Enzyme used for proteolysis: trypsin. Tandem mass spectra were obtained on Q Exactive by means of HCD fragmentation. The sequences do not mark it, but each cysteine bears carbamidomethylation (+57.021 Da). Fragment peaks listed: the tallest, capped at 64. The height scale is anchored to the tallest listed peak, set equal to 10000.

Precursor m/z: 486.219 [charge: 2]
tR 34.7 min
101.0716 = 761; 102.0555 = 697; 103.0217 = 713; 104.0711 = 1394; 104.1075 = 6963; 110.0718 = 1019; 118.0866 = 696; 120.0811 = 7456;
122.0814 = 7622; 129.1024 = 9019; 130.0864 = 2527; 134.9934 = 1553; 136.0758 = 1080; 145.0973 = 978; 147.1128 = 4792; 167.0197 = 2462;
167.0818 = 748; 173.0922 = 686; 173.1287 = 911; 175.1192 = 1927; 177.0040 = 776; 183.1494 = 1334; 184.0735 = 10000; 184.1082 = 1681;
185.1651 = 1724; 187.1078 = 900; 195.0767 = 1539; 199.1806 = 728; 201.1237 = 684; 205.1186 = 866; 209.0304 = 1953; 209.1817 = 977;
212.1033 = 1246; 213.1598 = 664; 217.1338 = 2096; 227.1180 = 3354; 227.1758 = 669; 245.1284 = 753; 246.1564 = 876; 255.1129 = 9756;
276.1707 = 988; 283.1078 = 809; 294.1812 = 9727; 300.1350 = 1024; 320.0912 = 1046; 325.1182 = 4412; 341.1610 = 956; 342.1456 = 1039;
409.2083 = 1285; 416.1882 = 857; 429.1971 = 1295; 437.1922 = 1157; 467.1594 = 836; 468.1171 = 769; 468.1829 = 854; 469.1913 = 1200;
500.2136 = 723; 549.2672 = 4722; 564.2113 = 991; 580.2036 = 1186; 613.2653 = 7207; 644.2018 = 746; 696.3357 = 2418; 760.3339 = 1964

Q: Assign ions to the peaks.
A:
120.0811 → imm(F)
129.1024 → y1-H2O
130.0864 → y1-NH3
147.1128 → y1
184.1082 → a2
195.0767 → b2-NH3
212.1033 → b2
276.1707 → y2-H2O
294.1812 → y2
320.0912 → int. GM[+15.9949]D
341.1610 → b3-H2O
342.1456 → b3-NH3
409.2083 → y3
429.1971 → y7^2+
467.1594 → int. FGM[+15.9949]D
549.2672 → y5-CH4SO
564.2113 → int. PFGM[+15.9949]D
613.2653 → y5
696.3357 → y6-CH4SO
760.3339 → y6

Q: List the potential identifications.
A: NPFGM[+15.9949]DFK - almost certain

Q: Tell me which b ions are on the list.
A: b2.